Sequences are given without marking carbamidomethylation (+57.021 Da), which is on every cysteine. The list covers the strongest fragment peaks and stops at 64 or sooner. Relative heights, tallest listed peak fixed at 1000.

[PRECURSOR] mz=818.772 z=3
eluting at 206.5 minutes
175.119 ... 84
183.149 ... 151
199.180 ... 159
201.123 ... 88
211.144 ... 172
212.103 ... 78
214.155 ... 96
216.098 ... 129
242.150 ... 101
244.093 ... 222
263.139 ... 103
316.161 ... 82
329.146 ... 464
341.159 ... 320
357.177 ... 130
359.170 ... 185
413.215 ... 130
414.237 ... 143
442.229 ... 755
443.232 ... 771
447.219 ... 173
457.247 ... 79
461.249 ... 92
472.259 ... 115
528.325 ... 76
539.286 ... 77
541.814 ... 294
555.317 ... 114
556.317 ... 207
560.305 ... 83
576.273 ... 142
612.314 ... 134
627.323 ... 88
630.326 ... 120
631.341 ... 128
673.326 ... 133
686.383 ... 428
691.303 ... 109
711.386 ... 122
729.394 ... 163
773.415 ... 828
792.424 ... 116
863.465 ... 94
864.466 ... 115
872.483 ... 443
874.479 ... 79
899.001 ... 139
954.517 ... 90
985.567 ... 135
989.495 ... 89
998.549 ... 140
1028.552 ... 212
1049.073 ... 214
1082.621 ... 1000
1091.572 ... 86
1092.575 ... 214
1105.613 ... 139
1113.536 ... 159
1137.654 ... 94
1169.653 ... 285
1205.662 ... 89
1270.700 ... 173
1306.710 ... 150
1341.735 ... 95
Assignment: ATWLSAVAQGQATSPLVSPLEATR, probability 99%
Modified residues: none
Calculated monoisotopic mass: 2453.2914 Da
Intensity explained: 46%
Cleavages seen: 13 of 23
Precursor neutral mass: 2453.294 Da
Stretches of unproven order: A1-W3, S5-A6, A8-Q11, P19-T23
Peak identities:
175.119: y1
183.149: int(PL-CO)
201.123: int(LS)
211.144: int(PL)
242.150: int(AVA)
341.159: b3-H2O
357.177: int(ATSP)
359.170: b3
472.259: b4
541.814: y10^2+
612.314: b6-H2O
630.326: b6
686.383: y6
711.386: b7-H2O
729.394: b7
773.415: y7
863.465: y17^2+
872.483: y8
985.567: y9
1082.621: y10
1169.653: y11
1270.700: y12
1341.735: y13

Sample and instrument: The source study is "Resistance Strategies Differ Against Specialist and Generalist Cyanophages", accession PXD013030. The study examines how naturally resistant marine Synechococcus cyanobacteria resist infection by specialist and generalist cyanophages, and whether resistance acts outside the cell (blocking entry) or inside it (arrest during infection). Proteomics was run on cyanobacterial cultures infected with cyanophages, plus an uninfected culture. Sample details: organism: Synechococcus; treatment: cyanophage infection. The digesting enzyme was trypsin. Fragment spectra were generated by HCD and measured on Q Exactive.